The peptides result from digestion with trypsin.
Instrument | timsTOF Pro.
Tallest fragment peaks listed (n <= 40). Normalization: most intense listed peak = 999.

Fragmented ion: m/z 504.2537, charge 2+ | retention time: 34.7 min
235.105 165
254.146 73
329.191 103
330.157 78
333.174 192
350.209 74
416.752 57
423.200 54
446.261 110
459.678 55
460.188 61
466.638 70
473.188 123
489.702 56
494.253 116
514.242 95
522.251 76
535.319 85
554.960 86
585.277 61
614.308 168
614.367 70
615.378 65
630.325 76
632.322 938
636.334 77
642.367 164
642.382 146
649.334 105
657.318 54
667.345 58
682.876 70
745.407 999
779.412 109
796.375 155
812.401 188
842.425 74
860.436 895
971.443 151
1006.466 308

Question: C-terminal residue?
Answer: The residue is lysine (K).

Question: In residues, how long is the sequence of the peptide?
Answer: The peptide has 9 residues.

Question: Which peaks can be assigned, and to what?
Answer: 333.17 (y3 +GEK), 446.26 (y4 +L), 632.32 (y6 +EG), 745.41 (y7 +I), 860.44 (y8 +D), 614.31 (y6-H2O), 842.43 (y8-H2O), 657.32 (b6-H2O), 235.11 (a2)

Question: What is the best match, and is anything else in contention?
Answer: FDIEGLGEK
Confidence: 99%

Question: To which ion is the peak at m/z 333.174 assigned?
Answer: m/z 333.174 is identified as y3, representing the last 3 residues (GEK), charge 1+.